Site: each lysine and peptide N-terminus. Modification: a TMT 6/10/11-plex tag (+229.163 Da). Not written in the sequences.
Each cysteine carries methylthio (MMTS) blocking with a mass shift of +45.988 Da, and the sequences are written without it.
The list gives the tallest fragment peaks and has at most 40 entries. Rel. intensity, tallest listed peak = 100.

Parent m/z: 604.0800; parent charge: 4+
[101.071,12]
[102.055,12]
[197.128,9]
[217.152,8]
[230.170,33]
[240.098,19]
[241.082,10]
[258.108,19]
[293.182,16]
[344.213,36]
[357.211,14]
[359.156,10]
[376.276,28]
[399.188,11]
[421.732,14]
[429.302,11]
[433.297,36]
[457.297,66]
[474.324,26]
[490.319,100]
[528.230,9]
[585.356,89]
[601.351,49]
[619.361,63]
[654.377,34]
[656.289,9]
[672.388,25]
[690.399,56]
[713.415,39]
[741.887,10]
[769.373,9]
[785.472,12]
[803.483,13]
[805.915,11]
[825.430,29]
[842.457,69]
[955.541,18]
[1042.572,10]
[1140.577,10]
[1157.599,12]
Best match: NLQQEISDLT(-18.01)EQIAEGGK - likely; alternatively NLQQEISDLTE(-18.01)QIAEGGK - unlikely
Peaks accounted for (first sequence): 101.07 (imm Q), 102.06 (imm E), 197.13 (int(LT(-18.01))), 217.15 (y2++), 230.17 (tag ion), 240.10 (int(QE-H2O)), 258.11 (int(QE)), 344.21 (b1), 376.28 (y1), 399.19 (int(SDLT(-18.01))), 429.30 (a2), 433.30 (y2), 457.30 (b2), 490.32 (y3), 585.36 (b3), 601.35 (y4-H2O), 619.36 (y4), 672.39 (y5-H2O), 690.40 (y5), 713.42 (b4), 785.47 (y6-H2O), 803.48 (y6), 825.43 (b5-NH3), 842.46 (b5), 955.54 (b6), 1042.57 (b7), 1140.58 (b8-NH3), 1157.60 (b8)

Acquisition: The sample comes from Mus musculus. Sample conditions: strain: C57BL/6J; material: quadriceps muscle; extract: TiO2 phosphopeptide enrichment (acetyl-lysine flow-through); sex: male; mixed groups: young, aged, aged + Corylin, pooled reference. The proteins underwent trypsin digestion. For these measurements the instrument was Orbitrap Fusion Lumos.